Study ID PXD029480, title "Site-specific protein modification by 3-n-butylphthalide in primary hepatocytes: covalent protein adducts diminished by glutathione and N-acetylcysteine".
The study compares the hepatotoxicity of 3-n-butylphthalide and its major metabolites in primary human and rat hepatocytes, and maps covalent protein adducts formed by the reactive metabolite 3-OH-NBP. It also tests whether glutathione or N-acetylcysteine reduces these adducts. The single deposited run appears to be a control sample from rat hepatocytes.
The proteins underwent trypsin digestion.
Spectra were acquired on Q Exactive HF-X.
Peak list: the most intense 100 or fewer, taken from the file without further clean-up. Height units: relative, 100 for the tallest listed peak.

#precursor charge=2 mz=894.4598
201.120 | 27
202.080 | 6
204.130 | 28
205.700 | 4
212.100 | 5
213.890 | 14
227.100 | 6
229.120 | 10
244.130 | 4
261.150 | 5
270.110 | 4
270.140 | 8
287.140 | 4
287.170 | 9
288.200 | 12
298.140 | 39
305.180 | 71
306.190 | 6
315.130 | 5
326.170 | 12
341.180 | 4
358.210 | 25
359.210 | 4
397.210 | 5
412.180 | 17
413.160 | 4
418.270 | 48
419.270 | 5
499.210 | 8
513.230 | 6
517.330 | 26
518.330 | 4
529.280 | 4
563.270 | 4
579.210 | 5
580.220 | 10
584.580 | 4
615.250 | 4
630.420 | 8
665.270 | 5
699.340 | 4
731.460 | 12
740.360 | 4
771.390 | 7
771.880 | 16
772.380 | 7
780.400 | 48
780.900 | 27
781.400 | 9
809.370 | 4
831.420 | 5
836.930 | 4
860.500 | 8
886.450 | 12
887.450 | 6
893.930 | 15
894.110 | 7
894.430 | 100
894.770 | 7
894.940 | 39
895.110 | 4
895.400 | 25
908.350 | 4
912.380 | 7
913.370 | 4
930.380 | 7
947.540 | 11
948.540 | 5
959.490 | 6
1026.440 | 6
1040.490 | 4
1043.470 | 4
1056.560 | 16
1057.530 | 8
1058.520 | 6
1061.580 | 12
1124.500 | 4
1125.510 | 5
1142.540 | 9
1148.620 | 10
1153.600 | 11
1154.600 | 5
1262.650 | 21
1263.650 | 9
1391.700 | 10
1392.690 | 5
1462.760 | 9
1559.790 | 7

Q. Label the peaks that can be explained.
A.
y2: 204.13
y3: 305.18
y4: 418.27
y5: 517.33
y6: 630.42
y7: 731.46
y8: 860.50
y9: 947.54
y10: 1061.58
y11: 1148.62
y12: 1262.65
y13: 1391.70
y14: 1462.76
y15: 1559.79
y15 2+: 780.40
y16 2+: 836.93
b2: 229.12
b3: 326.17
b4: 397.21
y3-H2O: 287.17
y15-H2O 2+: 771.39
y15-NH3 2+: 771.88
a2: 201.12
int. NS: 202.08
int. PAE: 298.14
int. AEN: 315.13
int. PAEN: 412.18
y4 iso1: 419.27
y5 iso1: 518.33
y15-NH3 2+ iso1: 772.38
y15 2+ iso1: 780.90
y15 2+ iso2: 781.40
y9 iso1: 948.54
y12 iso1: 1263.65

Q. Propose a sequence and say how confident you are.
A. DLPAENSNSETIVITGK
Confidence: confident, 99%

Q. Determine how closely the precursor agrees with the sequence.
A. By calculation the m/z is 894.4547, which means an error of +5.7 ppm.

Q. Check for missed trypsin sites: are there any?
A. No site was missed.